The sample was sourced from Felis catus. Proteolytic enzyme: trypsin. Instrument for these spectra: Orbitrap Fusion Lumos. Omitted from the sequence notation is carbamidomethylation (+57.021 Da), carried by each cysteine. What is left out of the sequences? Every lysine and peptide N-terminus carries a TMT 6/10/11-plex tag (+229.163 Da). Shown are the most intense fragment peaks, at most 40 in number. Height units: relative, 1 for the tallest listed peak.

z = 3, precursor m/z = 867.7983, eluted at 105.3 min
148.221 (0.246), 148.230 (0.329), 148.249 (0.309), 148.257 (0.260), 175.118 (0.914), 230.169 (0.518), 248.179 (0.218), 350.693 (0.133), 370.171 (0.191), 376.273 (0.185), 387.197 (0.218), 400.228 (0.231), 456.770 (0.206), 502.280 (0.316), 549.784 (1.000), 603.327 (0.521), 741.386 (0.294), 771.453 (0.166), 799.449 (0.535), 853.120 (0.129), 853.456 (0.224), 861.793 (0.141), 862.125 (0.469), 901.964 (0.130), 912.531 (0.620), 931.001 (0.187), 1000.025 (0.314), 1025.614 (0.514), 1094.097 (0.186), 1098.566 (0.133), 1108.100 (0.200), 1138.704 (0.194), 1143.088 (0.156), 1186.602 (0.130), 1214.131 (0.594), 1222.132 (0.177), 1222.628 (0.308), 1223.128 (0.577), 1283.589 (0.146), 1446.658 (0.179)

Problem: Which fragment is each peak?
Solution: 175.12: y1, 230.17: whole tag, 370.17: y3-NH3, 387.20: y3, 502.28: b3, 549.78: y10++, 603.33: b4, 741.39: y7, 771.45: a6, 799.45: b6, 861.79: precursor-H2O+++, 862.13: precursor-NH3+++, 901.96: y16++, 912.53: b7, 931.00: b15++, 1000.03: y18++, 1025.61: b8, 1098.57: y10, 1108.10: b19++, 1138.70: b9, 1143.09: y21++, 1214.13: b21++, 1283.59: y12-NH3, 1446.66: y13-NH3

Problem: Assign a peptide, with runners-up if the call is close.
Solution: SGQTPVLIIYSDSNRPSGIPDR (confident, 99%)